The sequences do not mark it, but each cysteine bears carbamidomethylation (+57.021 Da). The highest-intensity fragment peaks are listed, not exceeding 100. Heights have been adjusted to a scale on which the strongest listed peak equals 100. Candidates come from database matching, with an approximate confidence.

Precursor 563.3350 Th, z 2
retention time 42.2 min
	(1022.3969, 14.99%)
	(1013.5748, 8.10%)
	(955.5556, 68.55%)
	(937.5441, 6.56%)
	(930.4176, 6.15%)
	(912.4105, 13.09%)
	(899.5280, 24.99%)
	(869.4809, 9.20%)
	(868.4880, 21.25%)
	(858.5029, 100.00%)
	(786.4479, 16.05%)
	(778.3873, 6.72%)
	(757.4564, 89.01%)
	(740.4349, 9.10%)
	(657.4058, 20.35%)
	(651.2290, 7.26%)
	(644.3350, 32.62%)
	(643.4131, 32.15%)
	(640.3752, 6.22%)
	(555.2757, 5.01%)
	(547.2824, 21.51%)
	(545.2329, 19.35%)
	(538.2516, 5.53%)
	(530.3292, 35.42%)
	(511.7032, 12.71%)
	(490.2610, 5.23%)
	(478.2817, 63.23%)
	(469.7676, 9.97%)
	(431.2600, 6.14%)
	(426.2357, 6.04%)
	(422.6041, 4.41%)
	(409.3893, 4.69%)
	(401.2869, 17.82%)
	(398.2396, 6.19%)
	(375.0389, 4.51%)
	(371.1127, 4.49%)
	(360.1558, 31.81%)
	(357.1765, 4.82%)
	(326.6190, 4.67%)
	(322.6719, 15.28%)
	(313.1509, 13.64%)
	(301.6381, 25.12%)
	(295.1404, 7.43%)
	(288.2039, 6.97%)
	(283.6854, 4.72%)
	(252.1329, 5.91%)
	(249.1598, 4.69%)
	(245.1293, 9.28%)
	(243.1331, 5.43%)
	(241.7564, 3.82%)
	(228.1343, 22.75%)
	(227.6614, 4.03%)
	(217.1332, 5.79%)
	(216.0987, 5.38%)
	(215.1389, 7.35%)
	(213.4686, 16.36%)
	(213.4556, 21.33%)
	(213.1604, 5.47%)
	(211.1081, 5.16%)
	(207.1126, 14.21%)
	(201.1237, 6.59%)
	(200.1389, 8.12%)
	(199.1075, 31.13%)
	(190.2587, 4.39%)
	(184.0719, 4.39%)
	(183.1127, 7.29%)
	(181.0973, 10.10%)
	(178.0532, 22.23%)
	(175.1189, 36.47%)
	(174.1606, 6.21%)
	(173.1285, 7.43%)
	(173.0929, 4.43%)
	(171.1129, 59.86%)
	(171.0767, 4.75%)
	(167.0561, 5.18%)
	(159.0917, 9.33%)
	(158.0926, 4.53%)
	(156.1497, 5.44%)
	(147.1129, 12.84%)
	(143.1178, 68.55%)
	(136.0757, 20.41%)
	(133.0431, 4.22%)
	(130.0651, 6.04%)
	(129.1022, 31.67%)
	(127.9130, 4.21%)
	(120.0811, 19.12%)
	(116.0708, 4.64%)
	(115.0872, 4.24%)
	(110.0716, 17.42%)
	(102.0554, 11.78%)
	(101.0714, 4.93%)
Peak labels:
  175.1189 y1
  288.2039 y2
  401.2869 y3
  530.3292 y4
  643.4131 y5
  757.4564 y6
  858.5029 y7
  955.5556 y8
  478.2817 y8++
  171.1129 b2
  158.0926 y1-NH3
  740.4349 y6-NH3
  937.5441 y8-H2O
  469.7676 y8-NH3++
  143.1178 a2
  181.0973 int PT-H2O
  199.1075 int PT
  200.1389 int NL-CO
  215.1389 int LE-CO
  216.0987 int TN
  228.1343 int NL
  243.1331 int LE
  295.1404 int PTN-H2O
  313.1509 int PTN
  357.1765 int NLE
  426.2357 int LPTN
  555.2757 int PTNLE
  102.0554 immonium E
Best hit: GLPTNLEILR (confidence 0.99)
Modifications: none
Calculated monoisotopic mass: 1124.6554 Da
Precursor mass error: +0.1 ppm
Bonds covered: 8 of 9
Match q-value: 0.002
Source protein: LRRNT domain-containing protein (XELAEV_18025287mg, A0A974D0J6)
Residues: 440-449
Taxon: Xenopus laevis
Cleavage: one end was not made by the enzyme

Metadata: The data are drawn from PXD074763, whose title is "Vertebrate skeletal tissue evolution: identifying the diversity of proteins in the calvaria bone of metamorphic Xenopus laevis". Species sampled: Xenopus laevis. The study characterises the protein composition of calvaria (frontoparietal) bone from metamorphic Xenopus laevis tadpoles, to compare variation between sister proteins produced by gene duplication. Bone matrix proteins were extracted sequentially with guanidine (E1) and then EDTA (E2) and analysed by shotgun proteomics. Sample conditions: material: calvaria bone (frontoparietal); time: stage NF60 (metamorphic tadpole). Proteolytic enzyme: trypsin. For these measurements the instrument was Q Exactive HF-X and fragmentation was done by HCD.